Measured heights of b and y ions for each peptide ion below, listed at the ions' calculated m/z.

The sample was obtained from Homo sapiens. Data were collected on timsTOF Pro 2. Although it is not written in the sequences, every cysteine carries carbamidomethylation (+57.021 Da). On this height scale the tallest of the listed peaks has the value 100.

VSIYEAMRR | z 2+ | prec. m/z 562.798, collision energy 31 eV
462.261 16 y3
533.298 57 y4
662.340 15 y5
663.335 21 b6
825.404 100 y6
938.488 15 y7
1025.520 88 y8

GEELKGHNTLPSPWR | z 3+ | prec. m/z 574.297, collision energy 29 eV
316.114 88 b3
321.672 75 y5++
458.251 54 y3
483.736 20 b9++
540.278 100 b10++
545.283 71 y4
642.336 54 y5
646.847 48 y11++
680.846 77 b13++
755.420 36 y6
1079.548 18 b10

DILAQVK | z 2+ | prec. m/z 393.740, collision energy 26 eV
246.181 35 y2
342.202 21 b3
413.239 35 b4
445.277 12 y4
558.361 100 y5
671.445 16 y6